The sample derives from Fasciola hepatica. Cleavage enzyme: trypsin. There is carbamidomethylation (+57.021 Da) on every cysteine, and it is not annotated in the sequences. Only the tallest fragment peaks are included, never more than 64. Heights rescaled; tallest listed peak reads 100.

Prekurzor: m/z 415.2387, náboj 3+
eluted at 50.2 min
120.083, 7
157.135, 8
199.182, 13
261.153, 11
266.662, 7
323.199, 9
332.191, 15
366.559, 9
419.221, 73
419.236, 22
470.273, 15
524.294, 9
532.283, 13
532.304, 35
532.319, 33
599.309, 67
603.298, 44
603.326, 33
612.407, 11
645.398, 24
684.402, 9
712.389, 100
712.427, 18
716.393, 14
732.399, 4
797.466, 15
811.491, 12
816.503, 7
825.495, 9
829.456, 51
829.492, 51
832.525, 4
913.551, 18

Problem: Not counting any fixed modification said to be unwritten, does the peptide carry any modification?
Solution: None to report.

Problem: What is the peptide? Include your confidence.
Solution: REIAELISANK (99%)

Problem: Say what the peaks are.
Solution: y2 = 261.153, y5^2 = 266.662, y6^2 = 323.199, y3 = 332.191, y4 = 419.221, b4 = 470.273, y5 = 532.304, b5 = 599.309, y6 = 645.398, a6 = 684.402, b6 = 712.389, b7 = 825.495

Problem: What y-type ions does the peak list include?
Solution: y2, y3, y4, y5 and y6.